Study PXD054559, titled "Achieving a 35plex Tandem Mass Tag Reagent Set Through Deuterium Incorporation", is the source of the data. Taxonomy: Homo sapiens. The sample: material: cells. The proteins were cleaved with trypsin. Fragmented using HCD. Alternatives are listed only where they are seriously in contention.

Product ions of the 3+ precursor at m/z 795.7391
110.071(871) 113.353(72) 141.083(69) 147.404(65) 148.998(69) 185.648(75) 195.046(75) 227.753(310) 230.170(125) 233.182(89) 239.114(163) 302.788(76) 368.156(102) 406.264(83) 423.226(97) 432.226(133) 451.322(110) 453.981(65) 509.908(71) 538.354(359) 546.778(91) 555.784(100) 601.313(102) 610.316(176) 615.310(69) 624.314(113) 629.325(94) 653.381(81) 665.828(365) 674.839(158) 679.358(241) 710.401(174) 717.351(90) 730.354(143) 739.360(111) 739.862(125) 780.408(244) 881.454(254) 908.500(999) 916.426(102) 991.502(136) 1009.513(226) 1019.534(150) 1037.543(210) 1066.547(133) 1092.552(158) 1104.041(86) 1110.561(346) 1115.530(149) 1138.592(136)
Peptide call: [TMTpro]-TSGETTQTHTEPTGDSK[TMTpro] - firm, 99%
Chemical formula: C86[13C]14H163N23[15N]4O39
Mass error: +0.1 ppm
Source protein: Proliferation marker protein Ki-67 (MKI67, P46013)
Residues the ladder does not order: S2-E4, P12-T13
Peak labels: 451.322 (y1 +K[TMTpro]); 538.354 (y2 +S); 653.381 (y3 +D); 710.401 (y4 +G); 908.500 (y6 +PT); 1037.543 (y7 +E); 1138.592 (y8 +T); 406.264 (b1 +[TMTpro]-T); 679.358 (b4 +SGE); 780.408 (b5 +T); 881.454 (b6 +T); 1009.513 (b7 +Q); 1110.561 (b8 +T); 624.314 (b9++ +H); 674.839 (b10++ +T); 739.360 (b11++ +E); 1019.534 (y7-H2O); 629.325 (y9-H2O++); 991.502 (b7-H2O); 1092.552 (b8-H2O); 615.310 (b9-H2O++); 665.828 (b10-H2O++); 730.354 (b11-H2O++); 239.114 (internal TH); 368.156 (internal HTE); 110.071 (imm. H); 739.862 (b11++ 13C)